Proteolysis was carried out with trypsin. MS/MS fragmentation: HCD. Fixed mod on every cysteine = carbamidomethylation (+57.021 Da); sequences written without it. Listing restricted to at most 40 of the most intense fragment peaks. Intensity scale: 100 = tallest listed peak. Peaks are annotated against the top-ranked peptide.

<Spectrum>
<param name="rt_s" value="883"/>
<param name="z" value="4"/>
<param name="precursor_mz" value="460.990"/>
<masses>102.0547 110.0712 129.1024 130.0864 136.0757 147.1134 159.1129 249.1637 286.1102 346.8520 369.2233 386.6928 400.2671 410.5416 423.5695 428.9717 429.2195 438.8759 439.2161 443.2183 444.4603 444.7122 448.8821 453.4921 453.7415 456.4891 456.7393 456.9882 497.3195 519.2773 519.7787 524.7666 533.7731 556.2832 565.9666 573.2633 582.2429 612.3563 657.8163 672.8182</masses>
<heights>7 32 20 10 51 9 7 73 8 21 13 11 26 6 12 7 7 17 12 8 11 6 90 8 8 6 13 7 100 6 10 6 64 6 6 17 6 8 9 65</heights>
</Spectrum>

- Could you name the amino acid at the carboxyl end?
  K = lysine.

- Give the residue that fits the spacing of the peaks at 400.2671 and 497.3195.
  Delta = 97.0524; match: proline (P) (residue mass 97.0528).

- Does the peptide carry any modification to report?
  Yes, it bears acetylation on the N-terminus.

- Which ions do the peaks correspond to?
  - 147.1134: y1
- 400.2671: y3
- 497.3195: y4
- 249.1637: y4²⁺
- 456.7393: y7²⁺
- 423.5695: y10³⁺
- 573.2633: b5
- 533.7731: b9²⁺
- 410.5416: b10³⁺
- 672.8182: b11²⁺
- 448.8821: b11³⁺
- 129.1024: y1-H2O
- 130.0864: y1-NH3
- 524.7666: b9-H2O²⁺
- 102.0547: a1
- 456.4891: p-H2O⁴⁺
- 110.0712: immonium H
- 136.0757: immonium Y

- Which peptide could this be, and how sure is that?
  [+42.0106]-SSRAEVRTHYDPPRK, secure

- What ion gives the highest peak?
  The signal at m/z 497.3195 corresponds to y4, namely the last 4 residues (PPRK), charge 1+.

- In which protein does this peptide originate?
  Heterogeneous nuclear ribonucleoprotein H (HNRNPH1, P31943), residues 186 to 200 (not unique: other genes encoding it, 1).